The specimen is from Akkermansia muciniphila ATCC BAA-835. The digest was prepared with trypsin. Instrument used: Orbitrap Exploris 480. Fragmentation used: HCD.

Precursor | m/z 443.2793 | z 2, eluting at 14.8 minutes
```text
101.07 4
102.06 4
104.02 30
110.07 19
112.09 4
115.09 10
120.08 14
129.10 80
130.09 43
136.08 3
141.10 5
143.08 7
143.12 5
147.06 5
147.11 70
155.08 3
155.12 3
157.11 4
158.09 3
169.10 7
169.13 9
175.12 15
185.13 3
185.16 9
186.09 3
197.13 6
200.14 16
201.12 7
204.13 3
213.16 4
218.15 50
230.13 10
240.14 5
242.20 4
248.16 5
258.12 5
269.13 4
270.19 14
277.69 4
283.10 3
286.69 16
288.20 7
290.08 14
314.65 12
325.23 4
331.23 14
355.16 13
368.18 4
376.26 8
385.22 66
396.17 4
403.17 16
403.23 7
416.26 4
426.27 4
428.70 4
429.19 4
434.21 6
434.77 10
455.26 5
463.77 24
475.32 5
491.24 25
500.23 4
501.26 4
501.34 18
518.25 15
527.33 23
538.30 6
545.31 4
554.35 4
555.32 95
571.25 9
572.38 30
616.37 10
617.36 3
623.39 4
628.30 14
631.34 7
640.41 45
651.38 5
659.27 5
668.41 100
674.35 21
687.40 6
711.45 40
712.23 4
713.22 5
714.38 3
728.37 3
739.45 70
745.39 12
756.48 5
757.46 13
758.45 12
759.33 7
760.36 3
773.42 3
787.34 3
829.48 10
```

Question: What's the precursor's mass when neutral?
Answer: Evaluating 2 × (m/z − 1.00728) gives 884.544 Da.

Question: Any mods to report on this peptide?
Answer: Yes. Present: deamidation on N3.

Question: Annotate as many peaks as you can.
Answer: 147.11 is y(1) +K | 218.15 is y(2) +A | 331.23 is y(3) +L | 501.34 is y(5) +GI | 616.37 is y(6) +N(deam) | 270.19 is b(2) +RL | 385.22 is b(3) +N(deam) | 555.32 is b(5) +GI | 668.41 is b(6) +L | 739.45 is b(7) +A | 129.10 is y(1)-H2O | 130.09 is y(1)-NH3 | 200.14 is y(2)-H2O | 201.12 is y(2)-NH3 | 538.30 is b(5)-NH3 | 651.38 is b(6)-NH3 | 242.20 is a(2) | 527.33 is a(5) | 640.41 is a(6) | 711.45 is a(7) | 434.77 is prec-NH3^2 | 185.13 is int LA | 112.09 is imm. R-NH3

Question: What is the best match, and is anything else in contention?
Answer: RLN(deam)GILAK (confident)

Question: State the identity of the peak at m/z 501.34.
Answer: m/z 501.34, ion y(5), the last 5 residues (GILAK), charge 1+.

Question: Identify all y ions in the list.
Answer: y1, y2, y3, y5 and y6.

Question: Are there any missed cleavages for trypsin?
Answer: 1 skipped, after R1.

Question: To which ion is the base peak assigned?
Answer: The signal at m/z 668.41 is annotated b(6): the first 6 residues (RLNGIL), charge 1+.